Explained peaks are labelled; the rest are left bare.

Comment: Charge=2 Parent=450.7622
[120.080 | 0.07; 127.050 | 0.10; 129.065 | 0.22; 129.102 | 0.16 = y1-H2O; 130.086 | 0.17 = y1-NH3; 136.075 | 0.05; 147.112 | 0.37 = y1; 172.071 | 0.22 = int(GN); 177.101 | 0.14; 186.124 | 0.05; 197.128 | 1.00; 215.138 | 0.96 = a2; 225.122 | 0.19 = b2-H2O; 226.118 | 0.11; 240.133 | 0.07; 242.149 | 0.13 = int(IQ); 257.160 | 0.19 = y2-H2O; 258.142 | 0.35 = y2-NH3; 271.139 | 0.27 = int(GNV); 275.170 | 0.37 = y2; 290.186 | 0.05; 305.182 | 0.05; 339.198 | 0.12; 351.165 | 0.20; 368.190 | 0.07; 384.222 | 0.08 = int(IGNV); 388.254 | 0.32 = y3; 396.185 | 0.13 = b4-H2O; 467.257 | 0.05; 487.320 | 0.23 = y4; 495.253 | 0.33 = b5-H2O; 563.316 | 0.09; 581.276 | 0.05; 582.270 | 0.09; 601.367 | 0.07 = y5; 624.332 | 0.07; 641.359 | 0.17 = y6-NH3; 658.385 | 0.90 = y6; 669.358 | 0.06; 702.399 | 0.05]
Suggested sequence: EIGNVIQK
Probability: 0.99
Calculated mass: 899.5076 Da
Precursor error: +2.5 ppm
Explained intensity: 67%
Bonds covered: 6 of 7
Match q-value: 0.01
Taxon: Caenorhabditis elegans
Precursor neutral mass: 899.510 Da

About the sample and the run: Species of origin: Caenorhabditis elegans. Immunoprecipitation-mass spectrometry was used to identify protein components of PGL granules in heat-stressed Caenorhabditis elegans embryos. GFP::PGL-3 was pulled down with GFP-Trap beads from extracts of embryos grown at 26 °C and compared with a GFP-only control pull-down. Conditions of this sample: material: embryos; treatment: heat stress (26 °C); extract: GFP-Trap immunoprecipitation. Digest: trypsin. Instrument used: Orbitrap Exploris 480. Fragmentation used: HCD.